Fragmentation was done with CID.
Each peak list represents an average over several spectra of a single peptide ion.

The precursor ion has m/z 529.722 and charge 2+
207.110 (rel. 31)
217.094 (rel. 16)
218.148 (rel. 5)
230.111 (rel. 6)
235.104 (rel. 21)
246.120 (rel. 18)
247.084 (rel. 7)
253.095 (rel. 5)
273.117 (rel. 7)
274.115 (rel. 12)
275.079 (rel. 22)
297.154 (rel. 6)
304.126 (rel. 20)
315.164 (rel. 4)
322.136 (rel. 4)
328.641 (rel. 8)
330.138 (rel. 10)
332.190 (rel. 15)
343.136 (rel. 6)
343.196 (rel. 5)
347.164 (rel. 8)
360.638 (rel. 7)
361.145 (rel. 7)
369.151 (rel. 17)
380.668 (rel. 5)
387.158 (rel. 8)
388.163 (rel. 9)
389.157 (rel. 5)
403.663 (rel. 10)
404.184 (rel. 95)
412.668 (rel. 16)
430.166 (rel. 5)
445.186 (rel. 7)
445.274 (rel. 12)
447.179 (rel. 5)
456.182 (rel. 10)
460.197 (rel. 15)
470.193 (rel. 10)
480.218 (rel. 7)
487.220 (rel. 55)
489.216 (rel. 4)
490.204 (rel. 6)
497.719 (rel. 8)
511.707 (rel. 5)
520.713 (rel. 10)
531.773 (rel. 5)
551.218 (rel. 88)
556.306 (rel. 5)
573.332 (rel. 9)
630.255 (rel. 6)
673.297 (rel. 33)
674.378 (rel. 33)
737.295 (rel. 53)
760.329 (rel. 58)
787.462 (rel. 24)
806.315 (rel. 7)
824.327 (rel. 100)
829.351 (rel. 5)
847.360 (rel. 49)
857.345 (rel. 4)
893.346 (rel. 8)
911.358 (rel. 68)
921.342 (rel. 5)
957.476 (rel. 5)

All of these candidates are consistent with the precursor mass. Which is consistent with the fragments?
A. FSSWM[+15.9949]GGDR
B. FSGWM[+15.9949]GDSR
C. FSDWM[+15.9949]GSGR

A, which is FSSWM[+15.9949]GGDR.

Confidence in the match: 99%
Fragment annotation:
- a_2, 207.11
- b_2-H2O, 217.09
- b_2, 235.10
- int(SW-CO), 246.12
- y_2-NH3, 273.12
- int(SW), 274.12
- b_3-H2O, 304.13
- b_3, 322.14
- y_3-NH3, 330.14
- int(SSW-H2O), 343.14
- y_3, 347.16
- y_6-NH3^2, 360.64
- int(SSW), 361.15
- y_6^2, 369.15
- y_7-CH4SO^2, 380.67
- y_4-NH3, 387.16
- y_7-H2O^2, 403.66
- y_4, 404.18
- y_7^2, 412.67
- y_8-H2O^2, 447.18
- y_8^2, 456.18
- y_5-CH4SO, 487.22
- b_4-H2O, 490.20
- precursor-CH4SO^2, 497.72
- precursor-H2O^2, 520.71
- y_5, 551.22
- y_6-CH4SO, 673.30
- y_6, 737.30
- y_7-CH4SO, 760.33
- y_7-H2O, 806.32
- y_7, 824.33
- y_8-CH4SO, 847.36
- y_8-H2O, 893.35
- y_8, 911.36